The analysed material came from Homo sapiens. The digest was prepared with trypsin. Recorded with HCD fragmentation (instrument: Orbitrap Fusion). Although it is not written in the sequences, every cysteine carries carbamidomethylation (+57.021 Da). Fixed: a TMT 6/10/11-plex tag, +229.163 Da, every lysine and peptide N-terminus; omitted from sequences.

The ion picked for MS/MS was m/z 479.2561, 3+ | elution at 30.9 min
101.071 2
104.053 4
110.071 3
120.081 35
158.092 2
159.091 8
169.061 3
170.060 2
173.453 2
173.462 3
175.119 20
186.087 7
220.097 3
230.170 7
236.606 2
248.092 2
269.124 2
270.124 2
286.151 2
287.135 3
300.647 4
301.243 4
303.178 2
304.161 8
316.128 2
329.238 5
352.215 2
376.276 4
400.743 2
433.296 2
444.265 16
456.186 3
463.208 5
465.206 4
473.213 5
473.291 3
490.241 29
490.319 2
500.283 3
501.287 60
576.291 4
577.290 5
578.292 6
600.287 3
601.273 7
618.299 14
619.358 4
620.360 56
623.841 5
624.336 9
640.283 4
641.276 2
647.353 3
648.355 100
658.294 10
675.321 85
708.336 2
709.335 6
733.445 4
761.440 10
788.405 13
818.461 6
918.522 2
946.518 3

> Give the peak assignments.
Imm-Q = 101.071; Imm-F = 120.081; y1-NH3 = 158.092; Imm-W = 159.091; y1 = 175.119; GQ internal = 186.087; intact tag = 230.170; y2-H2O = 286.151; y2-NH3 = 287.135; y4-H2O²⁺ = 300.647; a1 = 301.243; y2 = 304.161; WE internal = 316.128; b1 = 329.238; b2 = 444.265; y3-NH3 = 473.213; a3 = 473.291; y3 = 490.241; b3 = 501.287; y4-H2O = 600.287; y4-NH3 = 601.273; y4 = 618.299; a4 = 620.360; b4 = 648.355; y5-NH3 = 658.294; y5 = 675.321; a5 = 733.445; b5 = 761.440; y6 = 788.405; b6 = 818.461; a7 = 918.522; b7 = 946.518

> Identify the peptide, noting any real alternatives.
VDGFLGQWER
Conf.: secure, 99%

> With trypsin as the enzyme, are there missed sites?
It has none.

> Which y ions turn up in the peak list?
y1, y2, y3, y4, y5 and y6.